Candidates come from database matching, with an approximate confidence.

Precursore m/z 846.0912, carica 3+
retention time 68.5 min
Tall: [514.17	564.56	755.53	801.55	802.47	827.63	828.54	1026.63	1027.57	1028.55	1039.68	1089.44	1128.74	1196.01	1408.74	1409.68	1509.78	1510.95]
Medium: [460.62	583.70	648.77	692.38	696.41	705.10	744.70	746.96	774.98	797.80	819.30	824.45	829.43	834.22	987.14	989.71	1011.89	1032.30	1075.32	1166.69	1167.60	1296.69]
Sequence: GFALASYDQNVEITPEGN[Deamidated]AVVNVK
P(correct): 65%
Alternatives: GFALASYDQNVEITPEGNAVVN[Deamidated]VK - 15%
Species: Butyrivibrio fibrisolvens
Assigned peaks, assuming the first: 514.17 = y10^2+, 648.77 = b12^2+, 692.38 = b7-H2O, 705.10 = b13^2+, 744.70 = y7, 755.53 = b14^2+, 801.55 = y8, 1027.57 = y10, 1028.55 = y10 isotope, 1089.44 = b21^2+, 1128.74 = y11, 1166.69 = b11 or y22^2+, 1196.01 = b23^2+, 1408.74 = b13, 1409.68 = b13 isotope, 1509.78 = b14, 1510.95 = b14 isotope

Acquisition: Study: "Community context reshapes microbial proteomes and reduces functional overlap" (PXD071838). Cleavage enzyme: trypsin. Spectra were acquired by CID fragmentation. Fragment m/z values are accurate only to about 0.5.